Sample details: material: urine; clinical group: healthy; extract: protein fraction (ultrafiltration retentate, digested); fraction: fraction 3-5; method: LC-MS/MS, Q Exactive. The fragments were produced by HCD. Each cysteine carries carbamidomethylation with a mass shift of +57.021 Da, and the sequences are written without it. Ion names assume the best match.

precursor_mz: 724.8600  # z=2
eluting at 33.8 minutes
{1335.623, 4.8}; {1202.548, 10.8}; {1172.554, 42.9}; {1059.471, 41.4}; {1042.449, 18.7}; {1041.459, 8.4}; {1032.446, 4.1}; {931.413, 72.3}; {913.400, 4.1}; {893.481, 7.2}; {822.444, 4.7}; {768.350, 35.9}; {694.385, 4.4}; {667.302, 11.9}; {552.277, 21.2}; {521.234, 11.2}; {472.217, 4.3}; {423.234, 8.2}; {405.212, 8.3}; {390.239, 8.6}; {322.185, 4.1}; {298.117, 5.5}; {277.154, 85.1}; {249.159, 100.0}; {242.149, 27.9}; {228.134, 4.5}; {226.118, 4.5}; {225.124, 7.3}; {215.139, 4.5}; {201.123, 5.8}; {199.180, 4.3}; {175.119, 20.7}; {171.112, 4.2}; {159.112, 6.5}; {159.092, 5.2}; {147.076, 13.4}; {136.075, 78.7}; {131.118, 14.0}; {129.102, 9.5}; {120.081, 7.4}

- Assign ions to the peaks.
  175.119	y1 +R
322.185	y2 +F
423.234	y3 +T
552.277	y4 +E
667.302	y5 +D
768.350	y6 +T
931.413	y7 +Y
1059.471	y8 +Q
1172.554	y9 +L
1335.623	y10 +Y
277.154	b2 +LY
390.239	b3 +L
913.400	y7-H2O
1041.459	y8-H2O
1042.449	y8-NH3
521.234	y8-H2O^2
249.159	a2
242.149	int. LQ
405.212	int. YLQ
120.081	imm(F)
136.075	imm(Y)

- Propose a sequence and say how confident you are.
  LYLQYTDETFR, very high, 99%

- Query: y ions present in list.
  y1, y2, y3, y4, y5, y6, y7, y8, y9 and y10.

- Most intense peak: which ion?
  m/z 249.159: a2, the first 2 residues (LY), charge 1+, minus CO.